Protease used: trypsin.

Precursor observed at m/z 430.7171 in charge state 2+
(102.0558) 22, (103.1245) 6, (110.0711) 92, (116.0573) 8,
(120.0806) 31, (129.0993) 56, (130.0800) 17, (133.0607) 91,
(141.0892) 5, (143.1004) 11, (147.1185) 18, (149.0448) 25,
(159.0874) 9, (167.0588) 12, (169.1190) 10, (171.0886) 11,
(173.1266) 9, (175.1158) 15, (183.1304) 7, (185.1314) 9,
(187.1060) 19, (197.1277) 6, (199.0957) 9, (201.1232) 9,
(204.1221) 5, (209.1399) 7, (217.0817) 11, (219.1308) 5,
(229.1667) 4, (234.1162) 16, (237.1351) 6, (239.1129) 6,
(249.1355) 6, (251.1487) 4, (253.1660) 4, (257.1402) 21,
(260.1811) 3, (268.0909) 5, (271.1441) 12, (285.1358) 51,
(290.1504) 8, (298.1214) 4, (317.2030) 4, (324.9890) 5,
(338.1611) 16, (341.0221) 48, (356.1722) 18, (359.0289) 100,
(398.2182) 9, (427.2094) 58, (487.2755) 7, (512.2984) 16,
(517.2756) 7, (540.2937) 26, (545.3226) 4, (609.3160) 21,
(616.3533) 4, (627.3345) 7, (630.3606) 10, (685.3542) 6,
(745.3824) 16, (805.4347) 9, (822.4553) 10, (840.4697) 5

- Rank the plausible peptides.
  HFAALSTN (0.99)

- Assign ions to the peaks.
  y1	133.0607
b2	285.1358
b3	356.1722
b4	427.2094
b5	540.2937
y2-NH3	217.0817
b3-H2O	338.1611
b6-H2O	609.3160
a2	257.1402
a5	512.2984
int LS	201.1232
int FAA	290.1504
Imm-H	110.0711
Imm-F	120.0806

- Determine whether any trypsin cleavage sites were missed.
  No missed sites.

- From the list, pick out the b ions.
  b2, b3, b4 and b5.